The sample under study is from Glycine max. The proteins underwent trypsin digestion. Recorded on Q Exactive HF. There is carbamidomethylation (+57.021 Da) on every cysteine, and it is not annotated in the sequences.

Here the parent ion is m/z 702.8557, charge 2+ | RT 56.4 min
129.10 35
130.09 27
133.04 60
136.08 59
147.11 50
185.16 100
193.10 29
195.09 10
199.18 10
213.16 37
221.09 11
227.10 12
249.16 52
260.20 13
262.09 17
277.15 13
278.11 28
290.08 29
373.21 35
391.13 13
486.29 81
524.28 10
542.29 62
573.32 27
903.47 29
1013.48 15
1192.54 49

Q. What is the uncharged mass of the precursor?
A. The expression (m/z − 1.00728) × 2 evaluates to 1403.697 Da.

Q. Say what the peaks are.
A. 129.10 y1-18 | 130.09 y1-17 | 133.04 imm C(cam) | 147.11 y1 | 185.16 a2 | 213.16 b2 | 227.10 int PE | 260.20 y2 | 262.09 int CE-28 | 290.08 int CE | 391.13 int CET | 486.29 y4 | 573.32 y5 | 903.47 y8 | 1192.54 y10

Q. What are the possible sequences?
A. IVCETTQSPELK
Certainty: secure, 99%

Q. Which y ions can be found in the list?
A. y1, y2, y4, y5, y8 and y10.

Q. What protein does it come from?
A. Importin N-terminal domain-containing protein (LOC100818831, I1KPN2), residues 223 to 234; number of other genes with the same peptide: 1.

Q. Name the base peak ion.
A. For m/z 185.16, the assignment is a2: the first 2 residues (IV), charge 1+, minus CO.